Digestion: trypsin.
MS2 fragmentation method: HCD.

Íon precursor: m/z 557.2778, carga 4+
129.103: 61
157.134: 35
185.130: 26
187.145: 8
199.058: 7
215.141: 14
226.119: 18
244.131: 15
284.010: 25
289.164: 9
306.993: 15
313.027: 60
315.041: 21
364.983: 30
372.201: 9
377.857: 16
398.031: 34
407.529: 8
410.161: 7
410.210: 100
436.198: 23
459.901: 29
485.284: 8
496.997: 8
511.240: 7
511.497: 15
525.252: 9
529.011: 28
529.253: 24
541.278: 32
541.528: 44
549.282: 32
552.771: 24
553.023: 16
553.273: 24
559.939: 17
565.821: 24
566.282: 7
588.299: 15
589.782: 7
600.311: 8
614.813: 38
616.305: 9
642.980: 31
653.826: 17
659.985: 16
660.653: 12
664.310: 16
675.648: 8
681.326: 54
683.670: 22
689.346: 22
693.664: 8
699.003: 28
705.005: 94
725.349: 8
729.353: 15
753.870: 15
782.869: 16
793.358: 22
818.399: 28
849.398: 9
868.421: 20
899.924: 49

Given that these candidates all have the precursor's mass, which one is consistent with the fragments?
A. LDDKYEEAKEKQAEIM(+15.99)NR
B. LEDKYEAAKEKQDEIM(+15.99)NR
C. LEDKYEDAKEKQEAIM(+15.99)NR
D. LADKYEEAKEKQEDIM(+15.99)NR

D. b and y ions with a match: 5 for A, 12 for B, 5 for C and 19 for D.

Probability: 99%
Assigned peaks:
ion	m/z
a(2)	157.134
b(2)	185.130
y(2)	289.164
y(3)-64	372.201
y(3)	436.198
y(11)(3+)	459.901
y(4)-64	485.284
y(8)(2+)	525.252
precursor-64(4+)	541.278
precursor-64(4+) 13C	541.528
y(4)	549.282
precursor-18(4+)	552.771
precursor-17(4+)	553.023
precursor-17(4+) 13C	553.273
b(14)(3+)	559.939
y(9)(2+)	589.782
y(5)-64	600.311
y(15)(3+)	642.980
y(10)(2+)	653.826
y(5)	664.310
y(16)(3+)	681.326
y(11)(2+)	689.346
y(17)(3+)	705.005
y(6)-64	729.353
y(12)(2+)	753.870
y(6)	793.358
y(13)(2+)	818.399
b(7)	849.398
y(14)(2+)	899.924